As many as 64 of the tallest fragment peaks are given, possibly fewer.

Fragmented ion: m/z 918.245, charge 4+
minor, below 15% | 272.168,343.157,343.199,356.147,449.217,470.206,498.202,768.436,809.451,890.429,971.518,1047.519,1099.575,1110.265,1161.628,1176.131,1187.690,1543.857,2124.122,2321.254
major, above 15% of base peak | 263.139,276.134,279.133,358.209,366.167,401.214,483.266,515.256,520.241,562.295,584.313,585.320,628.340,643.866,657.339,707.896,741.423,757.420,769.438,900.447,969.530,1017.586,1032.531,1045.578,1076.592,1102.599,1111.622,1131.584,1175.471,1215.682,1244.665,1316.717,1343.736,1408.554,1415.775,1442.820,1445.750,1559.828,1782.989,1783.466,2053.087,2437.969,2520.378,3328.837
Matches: {"HVTVIGGGLMGAGIAQVAAATGH[Carbamidomethyl]TVVLVDQTEDILAK": 0.30, "HVTVIGGGLM[Carbamidomethyl]GAGIAQVAAATGHTVVLVDQTEDILAK": 0.05, "anything else": 0.65}
Same sequence; the site is what is uncertain.
Neutral mass: 3668.951 Da
Assigned peaks under the best match: 483.266 = b10++, 809.451 = b26+++, 1032.531 = y9, 1111.622 = y34+++, 1131.584 = y10, 1244.665 = y11, 1316.717 = b15-H2O, 1343.736 = y12, 1442.820 = y13, 1445.750 = b16-NH3, 1543.857 = y14, 2520.378 = y24

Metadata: Biological source: Mus musculus. The study asks how deficiency of insulin-degrading enzyme (IDE) affects protein homeostasis and the unfolded protein response in pancreatic beta cells. Islets from three IDE knockout and three wild-type non-obese diabetic (NOD) mice were compared by label-free proteomics, each sample injected three times. Sample conditions: strain: NOD; material: pancreatic islets. Peptides were generated by digestion with trypsin. The instrument used was timsTOF. The software merged each recognised isotope cluster into one peak at charge 1.